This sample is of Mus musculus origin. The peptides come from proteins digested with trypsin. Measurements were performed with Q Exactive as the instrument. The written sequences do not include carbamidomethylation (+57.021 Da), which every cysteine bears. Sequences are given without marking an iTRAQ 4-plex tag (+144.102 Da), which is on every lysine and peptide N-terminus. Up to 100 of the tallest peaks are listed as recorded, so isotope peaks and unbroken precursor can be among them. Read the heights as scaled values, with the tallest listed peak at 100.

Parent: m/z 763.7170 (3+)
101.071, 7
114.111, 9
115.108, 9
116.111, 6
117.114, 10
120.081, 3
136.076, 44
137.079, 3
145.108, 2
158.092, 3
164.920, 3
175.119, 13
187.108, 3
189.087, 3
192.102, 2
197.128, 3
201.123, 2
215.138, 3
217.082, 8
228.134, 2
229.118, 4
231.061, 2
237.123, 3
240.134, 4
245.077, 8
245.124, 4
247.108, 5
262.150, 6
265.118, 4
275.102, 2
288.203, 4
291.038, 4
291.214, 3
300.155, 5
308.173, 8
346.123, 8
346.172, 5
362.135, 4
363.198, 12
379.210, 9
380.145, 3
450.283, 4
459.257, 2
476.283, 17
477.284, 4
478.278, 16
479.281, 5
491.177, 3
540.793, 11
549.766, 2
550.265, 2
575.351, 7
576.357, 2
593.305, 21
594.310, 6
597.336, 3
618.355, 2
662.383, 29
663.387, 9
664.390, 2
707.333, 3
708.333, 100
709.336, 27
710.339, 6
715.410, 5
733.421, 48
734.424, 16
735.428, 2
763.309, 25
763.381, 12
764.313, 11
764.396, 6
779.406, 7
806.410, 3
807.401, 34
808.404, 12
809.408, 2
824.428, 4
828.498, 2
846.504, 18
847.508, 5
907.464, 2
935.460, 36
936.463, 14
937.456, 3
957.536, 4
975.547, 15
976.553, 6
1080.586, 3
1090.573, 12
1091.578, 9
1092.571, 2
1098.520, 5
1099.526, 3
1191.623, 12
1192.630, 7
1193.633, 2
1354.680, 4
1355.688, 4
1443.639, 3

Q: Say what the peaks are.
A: {"175.119": "y1", "262.150": "y2", "363.198": "y3", "476.283": "y4", "575.351": "y5", "662.383": "y6", "733.421": "y7", "846.504": "y8", "975.547": "y9", "1090.573": "y10", "1191.623": "y11", "1354.680": "y12", "308.173": "b1", "379.210": "b2", "478.278": "b3", "593.305": "b4", "708.333": "b5", "807.401": "b6", "935.460": "b7", "1098.520": "b8", "1443.639": "b11", "158.092": "y1-NH3", "245.124": "y2-NH3", "346.172": "y3-NH3", "459.257": "y4-NH3", "715.410": "y7-H2O", "828.498": "y8-H2O", "957.536": "y9-H2O", "450.283": "a3", "779.406": "a6", "907.464": "a7", "187.108": "SV internal", "189.087": "TS internal", "197.128": "LT-H2O internal", "215.138": "LT internal", "217.082": "TD internal", "228.134": "VQ internal", "231.061": "DD internal", "237.123": "YT-CO internal", "245.077": "DE internal", "247.108": "YT-H2O internal", "265.118": "YT internal", "346.123": "TDE internal", "362.135": "YTD-H2O internal", "380.145": "YTD internal", "101.071": "imm. Q", "136.076": "imm. Y", "145.108": "tag ion", "114.111": "tag reporter", "115.108": "tag reporter", "116.111": "tag reporter", "117.114": "tag reporter", "137.079": "imm. Y 13C", "477.284": "y4 13C", "479.281": "b3 13C", "576.357": "y5 13C", "594.310": "b4 13C", "663.387": "y6 13C", "664.390": "y6 13C2", "709.336": "b5 13C", "710.339": "b5 13C2", "734.424": "y7 13C", "735.428": "y7 13C2", "808.404": "b6 13C", "809.408": "b6 13C2", "847.508": "y8 13C", "936.463": "b7 13C", "976.553": "y9 13C", "1091.578": "y10 13C", "1099.526": "b8 13C", "1192.630": "y11 13C", "1193.633": "y11 13C2", "1355.688": "y12 13C"}

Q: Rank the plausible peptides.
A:
  YAVDDVQYTDEIASVLTSR (0.99)

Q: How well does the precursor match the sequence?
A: Since the calculated m/z is 763.7171, the error works out to -0.1 ppm.

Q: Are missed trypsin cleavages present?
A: No missed cleavages.

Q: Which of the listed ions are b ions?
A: b1, b2, b3, b4, b5, b6, b7, b8 and b11.

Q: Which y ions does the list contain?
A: y1, y2, y3, y4, y5, y6, y7, y8, y9, y10, y11 and y12.